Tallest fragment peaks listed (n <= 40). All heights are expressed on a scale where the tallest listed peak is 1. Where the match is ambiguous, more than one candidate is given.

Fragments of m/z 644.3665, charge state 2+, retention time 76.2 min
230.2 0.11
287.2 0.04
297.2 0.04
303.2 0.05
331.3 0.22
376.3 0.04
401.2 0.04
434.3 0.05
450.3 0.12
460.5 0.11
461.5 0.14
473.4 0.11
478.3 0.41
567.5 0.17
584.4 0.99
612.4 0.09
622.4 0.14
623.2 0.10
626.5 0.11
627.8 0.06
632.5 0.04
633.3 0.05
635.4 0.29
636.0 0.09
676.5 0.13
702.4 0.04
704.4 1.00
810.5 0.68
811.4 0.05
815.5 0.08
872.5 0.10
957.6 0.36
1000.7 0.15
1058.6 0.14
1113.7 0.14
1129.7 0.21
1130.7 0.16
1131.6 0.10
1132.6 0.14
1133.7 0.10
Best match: [+229.1629]-TFPEPAQLR, 0.99
Modifications: a TMT 6/10/11-plex tag on the N-terminus | Molecular formula: C56[13C]4H95N14[15N]O16 | Bond coverage: 6 of 8 | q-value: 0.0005 | Source protein: Zinc finger protein 579 (ZNF579, Q8NAF0) | Location: 108-116 | Species: Homo sapiens | Precursor neutral mass: 1286.718 Da | Order taken from the database: P3-E4, P5-A6
Fragment annotation:
* 303.2 = a1+
* 331.3 = b1+
* 450.3 = a2+
* 460.5 = b2-H2O+
* 478.3 = b2+
* 567.5 = y5-NH3+
* 584.4 = y5+
* 635.4 = precursor-H2O++
* 676.5 = a4+
* 704.4 = b4+
* 810.5 = y7+
* 811.4 = y7+ M+1
* 872.5 = b6+
* 957.6 = y8+
* 1000.7 = b7+
* 1113.7 = b8+

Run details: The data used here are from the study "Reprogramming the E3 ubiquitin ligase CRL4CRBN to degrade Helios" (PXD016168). Source species: Homo sapiens. Proteins were cut into peptides with trypsin. Instrument and fragmentation method: Orbitrap Fusion Lumos, CID. Fragment m/z values are accurate only to about 0.5.